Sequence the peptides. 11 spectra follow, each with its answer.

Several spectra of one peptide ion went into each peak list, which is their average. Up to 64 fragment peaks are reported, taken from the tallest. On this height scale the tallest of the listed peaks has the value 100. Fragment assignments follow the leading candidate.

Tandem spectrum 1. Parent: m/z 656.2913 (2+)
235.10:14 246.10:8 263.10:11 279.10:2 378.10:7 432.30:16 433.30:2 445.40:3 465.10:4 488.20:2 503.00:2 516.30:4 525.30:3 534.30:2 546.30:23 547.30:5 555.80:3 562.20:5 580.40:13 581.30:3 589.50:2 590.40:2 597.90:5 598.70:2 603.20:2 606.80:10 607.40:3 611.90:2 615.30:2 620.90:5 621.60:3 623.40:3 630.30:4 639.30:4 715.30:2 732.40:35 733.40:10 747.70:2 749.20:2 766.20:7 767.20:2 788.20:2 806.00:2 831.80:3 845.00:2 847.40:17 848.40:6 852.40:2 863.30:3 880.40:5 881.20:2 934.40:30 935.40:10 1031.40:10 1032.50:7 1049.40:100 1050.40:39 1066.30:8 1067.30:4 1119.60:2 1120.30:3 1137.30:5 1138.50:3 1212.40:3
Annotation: {"y2": 246.10, "y3": 432.30, "y4": 546.30, "y5": 732.40, "y6": 847.40, "y7": 934.40, "y8": 1049.40, "y8++": 525.30, "y9": 1212.40, "y9++": 606.80, "b2": 263.10, "b3": 378.10, "b4": 465.10, "b5": 580.40, "b6": 766.20, "b7": 880.40, "b8": 1066.30, "b9": 1137.30, "y5-NH3": 715.30, "y8-H2O": 1031.40, "b5-H2O": 562.20, "b7-NH3": 863.30, "b9-NH3": 1120.30, "a2": 235.10, "a7": 852.40, "y3 isotope": 433.30, "y4 isotope": 547.30, "b5 isotope": 581.30, "y5 isotope": 733.40, "b6 isotope": 767.20, "y6 isotope": 848.40, "y7 isotope": 935.40, "y8 isotope": 1050.40, "b8 isotope": 1067.30, "b9 isotope": 1138.50}
Plausible peptides:
- VYDSDWNWAR [99%]

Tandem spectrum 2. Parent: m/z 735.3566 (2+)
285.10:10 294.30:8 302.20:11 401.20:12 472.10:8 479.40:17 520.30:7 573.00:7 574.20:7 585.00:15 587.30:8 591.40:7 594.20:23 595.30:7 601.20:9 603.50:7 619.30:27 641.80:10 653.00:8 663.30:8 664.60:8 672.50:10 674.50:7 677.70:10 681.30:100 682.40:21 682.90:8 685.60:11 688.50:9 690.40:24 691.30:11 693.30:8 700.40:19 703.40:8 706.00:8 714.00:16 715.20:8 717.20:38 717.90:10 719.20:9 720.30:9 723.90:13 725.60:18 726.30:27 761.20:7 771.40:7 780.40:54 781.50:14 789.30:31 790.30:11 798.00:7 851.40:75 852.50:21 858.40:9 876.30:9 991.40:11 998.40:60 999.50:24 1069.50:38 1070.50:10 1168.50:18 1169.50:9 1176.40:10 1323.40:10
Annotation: {"y2": 294.30, "y5": 594.20, "y6": 681.30, "y7": 780.40, "y8": 851.40, "y9": 998.40, "y10": 1069.50, "y11": 1168.50, "y11++": 585.00, "b2": 302.20, "b3": 401.20, "b4": 472.10, "b5": 619.30, "b6": 690.40, "b7": 789.30, "b8": 876.30, "b9": 991.40, "b11": 1176.40, "y6-H2O": 663.30, "b5-H2O": 601.20, "b7-H2O": 771.40, "b8-H2O": 858.40, "a5": 591.40, "parent-H2O++": 726.30, "y5 isotope": 595.30, "y6 isotope": 682.40, "b6 isotope": 691.30, "y7 isotope": 781.50, "b7 isotope": 790.30, "y8 isotope": 852.50, "y9 isotope": 999.50, "y10 isotope": 1070.50, "y11 isotope": 1169.50}
Plausible peptides:
- WDVAFAVSDGQFK [98%]

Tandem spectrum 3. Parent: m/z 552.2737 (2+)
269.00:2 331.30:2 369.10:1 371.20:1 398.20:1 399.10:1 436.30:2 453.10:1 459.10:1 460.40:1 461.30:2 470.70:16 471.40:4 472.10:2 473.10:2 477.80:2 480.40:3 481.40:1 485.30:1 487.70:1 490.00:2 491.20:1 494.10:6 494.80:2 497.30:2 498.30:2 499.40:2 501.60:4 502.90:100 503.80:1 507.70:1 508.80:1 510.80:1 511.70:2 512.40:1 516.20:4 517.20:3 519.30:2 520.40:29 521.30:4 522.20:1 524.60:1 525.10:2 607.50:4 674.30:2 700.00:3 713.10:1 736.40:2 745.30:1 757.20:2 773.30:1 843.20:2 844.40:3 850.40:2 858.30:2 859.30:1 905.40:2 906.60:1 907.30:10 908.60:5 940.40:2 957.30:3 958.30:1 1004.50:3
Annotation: {"y3": 331.30, "y5": 607.50, "y8": 907.30, "y9": 1004.50, "y9++": 502.90, "b8": 844.40, "b9": 957.30, "b5-NH3": 480.40, "b5-NH3 isotope": 481.40, "b9 isotope": 958.30}
Plausible peptides:
- VPGNEM[Oxidation]EALK [99%]

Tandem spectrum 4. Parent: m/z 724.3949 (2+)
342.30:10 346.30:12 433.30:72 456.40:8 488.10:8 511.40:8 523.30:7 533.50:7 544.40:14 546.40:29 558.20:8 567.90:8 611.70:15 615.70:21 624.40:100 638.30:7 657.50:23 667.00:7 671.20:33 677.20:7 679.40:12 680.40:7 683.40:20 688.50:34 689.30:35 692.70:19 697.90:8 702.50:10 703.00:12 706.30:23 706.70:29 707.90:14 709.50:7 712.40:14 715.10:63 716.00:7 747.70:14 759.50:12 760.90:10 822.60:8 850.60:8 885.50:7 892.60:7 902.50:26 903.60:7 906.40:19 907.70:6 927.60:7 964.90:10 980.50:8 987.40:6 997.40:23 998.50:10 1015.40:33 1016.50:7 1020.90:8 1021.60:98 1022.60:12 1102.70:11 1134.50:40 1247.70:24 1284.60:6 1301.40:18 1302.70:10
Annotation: {"y3": 346.30, "y4": 433.30, "y5": 546.40, "y7": 759.50, "y8": 906.40, "y9": 1021.60, "y9++": 511.40, "y10": 1134.50, "y10++": 567.90, "y11": 1247.70, "y11++": 624.40, "b6": 689.30, "b8": 902.50, "b9": 1015.40, "b10": 1102.70, "b6-H2O": 671.20, "b8-NH3": 885.50, "b9-H2O": 997.40, "b12-NH3": 1284.60, "parent-H2O++": 715.10, "b8 isotope": 903.60, "b9 isotope": 1016.50, "y9 isotope": 1022.60}
Plausible peptides:
- TVLIDM[Oxidation]NVLSAQK [99%]

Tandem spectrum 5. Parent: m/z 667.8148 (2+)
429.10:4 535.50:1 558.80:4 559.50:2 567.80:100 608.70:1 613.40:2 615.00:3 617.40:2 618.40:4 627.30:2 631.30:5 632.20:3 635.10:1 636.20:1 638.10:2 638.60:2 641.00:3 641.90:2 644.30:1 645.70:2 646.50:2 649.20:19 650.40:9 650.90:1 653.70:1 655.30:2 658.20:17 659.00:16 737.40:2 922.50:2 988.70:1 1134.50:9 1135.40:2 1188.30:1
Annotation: {"y10": 1134.50, "y10++": 567.80, "y11++": 618.40, "y10-H2O++": 558.80, "y10 isotope": 1135.40}
Plausible peptides:
- VTPDNAEQFADK [99%]

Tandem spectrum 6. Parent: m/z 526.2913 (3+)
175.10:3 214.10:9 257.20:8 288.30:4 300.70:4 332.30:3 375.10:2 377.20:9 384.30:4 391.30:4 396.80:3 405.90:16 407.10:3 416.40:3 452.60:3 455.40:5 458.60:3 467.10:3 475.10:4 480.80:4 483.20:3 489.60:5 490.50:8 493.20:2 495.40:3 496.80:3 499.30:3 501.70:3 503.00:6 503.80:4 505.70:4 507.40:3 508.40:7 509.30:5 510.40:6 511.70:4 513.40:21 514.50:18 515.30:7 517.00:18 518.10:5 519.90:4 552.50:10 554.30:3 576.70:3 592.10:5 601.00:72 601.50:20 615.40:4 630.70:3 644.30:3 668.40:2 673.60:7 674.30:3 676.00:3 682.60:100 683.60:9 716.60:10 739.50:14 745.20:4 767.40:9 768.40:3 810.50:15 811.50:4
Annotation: {"y1": 175.10, "y4": 513.40, "y7": 810.50, "y7++": 405.90, "y10++": 552.50, "y11++": 601.00, "y12++": 682.60, "y13++": 739.50, "b2": 214.10, "b3": 377.20, "b6": 668.40, "b7": 767.40, "b7 isotope": 768.40, "y7 isotope": 811.50}
Plausible peptides:
- VNYPGHVPLSPLQR [99%]

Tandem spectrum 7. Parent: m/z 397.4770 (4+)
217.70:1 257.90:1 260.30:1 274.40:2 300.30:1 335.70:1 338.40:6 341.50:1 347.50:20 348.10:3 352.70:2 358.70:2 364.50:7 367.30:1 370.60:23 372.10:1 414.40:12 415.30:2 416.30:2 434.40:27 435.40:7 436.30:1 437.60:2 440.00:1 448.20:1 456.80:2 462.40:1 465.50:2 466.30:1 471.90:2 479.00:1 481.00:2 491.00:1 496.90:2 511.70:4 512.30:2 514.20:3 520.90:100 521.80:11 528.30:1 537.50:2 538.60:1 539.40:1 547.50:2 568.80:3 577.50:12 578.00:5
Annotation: {"y3": 347.50, "y4": 434.40, "y6++": 338.40, "y9++": 537.50, "b4": 514.20, "b8++": 520.90, "b9++": 577.50, "b10+++": 414.40, "y4 isotope": 435.40}
Plausible peptides:
- VREELREQISSIK [99%]

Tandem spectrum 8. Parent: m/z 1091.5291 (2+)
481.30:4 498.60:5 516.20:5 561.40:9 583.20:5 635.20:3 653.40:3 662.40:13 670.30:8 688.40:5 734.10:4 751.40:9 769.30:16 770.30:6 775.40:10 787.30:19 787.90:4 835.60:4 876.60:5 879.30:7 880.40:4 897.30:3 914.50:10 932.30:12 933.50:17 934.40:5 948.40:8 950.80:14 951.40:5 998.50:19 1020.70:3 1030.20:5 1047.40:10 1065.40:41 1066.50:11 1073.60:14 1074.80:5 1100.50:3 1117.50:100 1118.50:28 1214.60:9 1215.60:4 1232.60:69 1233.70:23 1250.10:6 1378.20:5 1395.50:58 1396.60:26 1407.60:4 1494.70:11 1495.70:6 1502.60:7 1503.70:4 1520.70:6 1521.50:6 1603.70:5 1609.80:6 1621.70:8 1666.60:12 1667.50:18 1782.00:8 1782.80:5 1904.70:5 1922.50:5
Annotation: {"y6": 561.40, "y7": 662.40, "y8": 775.40, "y9": 876.60, "y10": 933.50, "y12": 1117.50, "y13": 1232.60, "y14": 1395.50, "y15": 1494.70, "y16": 1609.80, "y17": 1666.60, "y19++": 948.40, "y20++": 998.50, "b5": 516.20, "b7": 688.40, "b8": 787.30, "b10": 1065.40, "b14": 1407.60, "b15": 1520.70, "b16": 1621.70, "y12-NH3": 1100.50, "y13-H2O": 1214.60, "b7-H2O": 670.30, "b8-H2O": 769.30, "b9-H2O": 932.30, "b10-H2O": 1047.40, "b15-H2O": 1502.60, "b16-H2O": 1603.70, "y10 isotope": 934.40, "b10 isotope": 1066.50, "y12 isotope": 1118.50, "y13 isotope": 1233.70, "y14 isotope": 1396.60, "y15 isotope": 1495.70, "b15 isotope": 1521.50}
Plausible peptides:
- SVTLDGDVYDPSGTLTGGSVNK [99%]

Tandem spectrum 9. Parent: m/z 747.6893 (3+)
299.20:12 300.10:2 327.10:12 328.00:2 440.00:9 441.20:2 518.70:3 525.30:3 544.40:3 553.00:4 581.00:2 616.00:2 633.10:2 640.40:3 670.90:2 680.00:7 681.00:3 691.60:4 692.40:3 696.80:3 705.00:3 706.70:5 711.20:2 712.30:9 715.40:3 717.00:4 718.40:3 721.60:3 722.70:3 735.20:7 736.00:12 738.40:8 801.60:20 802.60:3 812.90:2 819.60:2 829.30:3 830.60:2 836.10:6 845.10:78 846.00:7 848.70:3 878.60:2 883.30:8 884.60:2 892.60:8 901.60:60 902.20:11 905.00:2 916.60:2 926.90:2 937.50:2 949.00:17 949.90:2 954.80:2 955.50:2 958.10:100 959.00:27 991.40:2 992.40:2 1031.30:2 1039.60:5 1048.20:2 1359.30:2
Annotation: {"y6": 829.30, "y8": 1031.30, "y13++": 801.60, "y14++": 845.10, "y15++": 901.60, "y16++": 958.10, "b2": 327.10, "b3": 440.00, "b4": 553.00, "b7": 883.30, "b12++": 706.70, "b16++": 954.80, "y5-NH3": 711.20, "y16-H2O++": 949.00, "a2": 299.20}
Plausible peptides:
- YYLLSSRPETSDTM[Oxidation]FTWK [99%]

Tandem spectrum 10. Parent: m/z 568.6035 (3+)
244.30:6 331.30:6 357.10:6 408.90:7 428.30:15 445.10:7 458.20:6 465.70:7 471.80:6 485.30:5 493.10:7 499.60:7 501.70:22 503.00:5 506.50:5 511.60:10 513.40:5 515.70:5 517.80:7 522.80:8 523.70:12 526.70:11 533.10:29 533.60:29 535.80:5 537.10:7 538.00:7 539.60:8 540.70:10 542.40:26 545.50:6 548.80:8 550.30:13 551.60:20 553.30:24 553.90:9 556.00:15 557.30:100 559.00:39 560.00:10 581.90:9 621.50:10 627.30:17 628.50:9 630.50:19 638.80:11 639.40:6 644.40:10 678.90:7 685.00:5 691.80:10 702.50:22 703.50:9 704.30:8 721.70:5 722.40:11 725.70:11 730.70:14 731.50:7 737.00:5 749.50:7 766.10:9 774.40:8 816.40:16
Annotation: {"y2": 244.30, "y3": 331.30, "y4": 428.30, "y5": 542.40, "y6": 702.50, "y7": 816.40, "y7++": 408.90, "y8++": 465.70, "y11++": 685.00, "b5": 627.30, "b6": 774.40, "b8++": 501.70, "b9++": 581.90, "b10++": 638.80, "y6 isotope": 703.50}
Plausible peptides:
- VHVYQFNNC[Carbamidomethyl]NPSPK [99%]

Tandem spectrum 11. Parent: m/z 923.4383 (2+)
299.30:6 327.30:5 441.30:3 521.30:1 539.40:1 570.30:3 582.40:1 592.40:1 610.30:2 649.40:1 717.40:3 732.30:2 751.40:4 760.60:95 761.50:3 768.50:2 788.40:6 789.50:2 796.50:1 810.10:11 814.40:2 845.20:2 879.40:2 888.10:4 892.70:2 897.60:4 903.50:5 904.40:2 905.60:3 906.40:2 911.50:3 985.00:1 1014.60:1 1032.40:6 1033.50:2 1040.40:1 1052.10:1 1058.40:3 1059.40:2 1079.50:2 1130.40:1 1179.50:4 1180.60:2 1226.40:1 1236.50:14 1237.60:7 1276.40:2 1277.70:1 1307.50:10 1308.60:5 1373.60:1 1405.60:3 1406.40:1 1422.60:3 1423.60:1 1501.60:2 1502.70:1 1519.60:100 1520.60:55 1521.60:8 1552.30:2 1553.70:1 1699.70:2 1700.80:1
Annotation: {"y3": 441.30, "y4": 570.30, "y5": 717.40, "y6": 788.40, "y7": 903.50, "y8": 1032.40, "y9": 1179.50, "y10": 1236.50, "y11": 1307.50, "y12": 1422.60, "y13": 1519.60, "y13++": 760.60, "y14++": 810.10, "b4": 327.30, "b7": 610.30, "b9": 814.40, "b11": 1058.40, "b13": 1276.40, "y13-H2O": 1501.60, "y13-H2O++": 751.40, "a4": 299.30, "y6 isotope": 789.50, "y7 isotope": 904.40, "y8 isotope": 1033.50, "b11 isotope": 1059.40, "y9 isotope": 1180.60, "y10 isotope": 1237.60, "y11 isotope": 1308.60, "y12 isotope": 1423.60, "y13 isotope": 1520.60}
Plausible peptides:
- VGAVPDAGFEDAFEFFK [99%]

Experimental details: Sample from Schizosaccharomyces pombe. The fragmentation method was CID. Low-resolution MS/MS; allow 0.5 m/z on fragment masses.